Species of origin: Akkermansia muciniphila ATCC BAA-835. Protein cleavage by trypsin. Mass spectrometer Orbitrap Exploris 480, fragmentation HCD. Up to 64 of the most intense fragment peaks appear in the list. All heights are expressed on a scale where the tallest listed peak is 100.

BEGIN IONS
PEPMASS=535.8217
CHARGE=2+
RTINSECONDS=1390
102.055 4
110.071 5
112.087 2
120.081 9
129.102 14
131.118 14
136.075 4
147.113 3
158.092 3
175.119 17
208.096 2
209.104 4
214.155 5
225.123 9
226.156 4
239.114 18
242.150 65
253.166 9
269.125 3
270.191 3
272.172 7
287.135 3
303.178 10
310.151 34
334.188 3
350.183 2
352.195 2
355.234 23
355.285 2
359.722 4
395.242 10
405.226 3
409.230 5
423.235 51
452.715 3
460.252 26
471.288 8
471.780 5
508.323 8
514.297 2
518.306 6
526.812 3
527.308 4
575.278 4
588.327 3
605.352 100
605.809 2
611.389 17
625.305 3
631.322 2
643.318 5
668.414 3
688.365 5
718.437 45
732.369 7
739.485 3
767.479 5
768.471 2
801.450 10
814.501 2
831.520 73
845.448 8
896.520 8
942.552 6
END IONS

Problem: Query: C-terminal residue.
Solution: Residue: arginine (R).

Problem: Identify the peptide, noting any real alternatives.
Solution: LRLLDGVER (99%)

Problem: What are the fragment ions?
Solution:
102.055	immonium E
112.087	immonium R-NH3
158.092	y1-NH3+
175.119	y1+
253.166	b2-NH3+
270.191	b2+
287.135	y2-NH3+
355.285	a3+
460.252	y4+
526.812	precursor-H2O++
527.308	precursor-NH3++
575.278	y5+
611.389	b5+
668.414	b6+
688.365	y6+
739.485	a7+
767.479	b7+
801.450	y7+
896.520	b8+

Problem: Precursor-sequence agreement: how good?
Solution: Expected m/z 535.8195; deviation +4.2 ppm.

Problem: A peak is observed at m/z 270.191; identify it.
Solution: The peak at m/z 270.191 is assigned to b2+, which represents the first 2 residues (LR), charge 1+.